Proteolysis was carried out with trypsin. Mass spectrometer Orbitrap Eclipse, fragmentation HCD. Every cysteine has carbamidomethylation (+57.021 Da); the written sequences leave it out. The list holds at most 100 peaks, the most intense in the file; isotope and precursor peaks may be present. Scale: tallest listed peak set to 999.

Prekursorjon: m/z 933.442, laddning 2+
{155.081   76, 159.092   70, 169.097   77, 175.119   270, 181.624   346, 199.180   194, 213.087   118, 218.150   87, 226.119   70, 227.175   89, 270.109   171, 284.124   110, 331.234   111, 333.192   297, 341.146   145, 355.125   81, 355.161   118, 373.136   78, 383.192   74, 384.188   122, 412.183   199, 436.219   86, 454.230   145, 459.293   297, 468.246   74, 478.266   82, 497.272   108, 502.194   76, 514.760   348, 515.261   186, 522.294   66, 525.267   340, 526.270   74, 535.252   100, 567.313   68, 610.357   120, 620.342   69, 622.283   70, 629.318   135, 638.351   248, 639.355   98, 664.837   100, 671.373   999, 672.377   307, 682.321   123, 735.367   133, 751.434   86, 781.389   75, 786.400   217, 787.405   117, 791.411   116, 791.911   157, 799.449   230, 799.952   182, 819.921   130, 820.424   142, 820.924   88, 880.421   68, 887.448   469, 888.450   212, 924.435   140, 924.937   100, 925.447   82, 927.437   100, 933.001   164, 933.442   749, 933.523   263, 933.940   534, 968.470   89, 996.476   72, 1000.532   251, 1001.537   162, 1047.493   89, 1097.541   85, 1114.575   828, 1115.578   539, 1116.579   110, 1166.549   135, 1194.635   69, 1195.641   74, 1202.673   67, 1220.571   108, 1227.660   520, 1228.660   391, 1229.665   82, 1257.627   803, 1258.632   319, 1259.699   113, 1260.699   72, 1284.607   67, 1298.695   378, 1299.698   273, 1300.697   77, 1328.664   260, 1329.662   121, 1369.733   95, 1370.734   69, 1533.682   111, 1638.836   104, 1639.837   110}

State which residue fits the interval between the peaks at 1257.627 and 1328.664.
The distance between the peaks is 71.037, which fits the residue mass of alanine (A), 71.037.

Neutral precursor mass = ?
With 1.00728 as the proton mass, (m/z − 1.00728) × 2 = 1864.869 Da.

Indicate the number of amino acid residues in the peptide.
It has 16 residues.

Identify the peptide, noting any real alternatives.
ESSSFAPIEHVFSDWK
Confidence: 0.99
Alternatives: none close

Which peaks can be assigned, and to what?
y10 at 1257.63; parent++ at 933.44; parent++ M+1 at 933.94; y10 M+1 at 1258.63; y2 at 333.19; y11 at 1328.66; parent-H2O++ at 924.44; b11-H2O at 1166.55; y10++ at 629.32; y5 at 682.32; y11 M+1 at 1329.66; b14 at 1533.68; y4 at 535.25; y11++ at 664.84; parent-H2O++ M+1 at 924.94; y8 at 1047.49; parent-H2O++ M+2 at 925.45; b4-H2O at 373.14; y6 at 781.39; imm(W) at 159.09
Probable co-eluting peptide: LLGPDAAINLTDPDGALAK/2 at m/z 933.01, with y2 at 218.15; b2 at 227.18; y3 at 331.23; y5 at 459.29; b6 at 567.31; b7 at 638.35; y7 at 671.37; b8 at 751.43; y8 at 786.40; y9 at 887.45; y10 at 1000.53; y11 at 1114.58; b12 at 1194.64; y12 at 1227.66; y13 at 1298.70; y14 at 1369.73; y17 at 1638.84